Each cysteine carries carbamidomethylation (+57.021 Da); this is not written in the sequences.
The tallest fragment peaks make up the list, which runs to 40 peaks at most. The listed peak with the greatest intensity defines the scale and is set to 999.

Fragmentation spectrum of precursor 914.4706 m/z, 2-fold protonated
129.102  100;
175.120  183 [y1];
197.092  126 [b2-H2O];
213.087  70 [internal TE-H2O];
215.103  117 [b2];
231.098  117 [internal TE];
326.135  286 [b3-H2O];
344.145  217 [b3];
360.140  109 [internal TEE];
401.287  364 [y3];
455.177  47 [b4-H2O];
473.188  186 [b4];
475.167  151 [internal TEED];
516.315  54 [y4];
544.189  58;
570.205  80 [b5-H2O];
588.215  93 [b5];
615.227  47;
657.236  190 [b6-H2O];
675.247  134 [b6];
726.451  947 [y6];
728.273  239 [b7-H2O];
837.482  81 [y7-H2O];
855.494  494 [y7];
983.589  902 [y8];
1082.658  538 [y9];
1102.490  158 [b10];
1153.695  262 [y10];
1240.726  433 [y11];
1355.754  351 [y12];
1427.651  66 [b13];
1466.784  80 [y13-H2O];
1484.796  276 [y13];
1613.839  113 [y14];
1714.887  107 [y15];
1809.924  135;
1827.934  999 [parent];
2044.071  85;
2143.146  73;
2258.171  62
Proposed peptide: [+42.0106]-ATEEDSAVKEPLDLIR, almost certain
Modified residues: acetylation on the N-terminus | Formula: C78H130N20O30 | Share of listed intensity explained: 94% | Backbone bonds with an ion: 13 of 15 | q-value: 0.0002 | Precursor neutral mass: 1826.927 Da | Order taken from the database: P11-L12

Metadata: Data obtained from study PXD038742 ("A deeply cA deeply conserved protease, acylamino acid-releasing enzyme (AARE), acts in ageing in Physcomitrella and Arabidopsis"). Sample conditions: organism: Physcomitrella patens. The protease here was trypsin. Analysis was carried out on Q Exactive.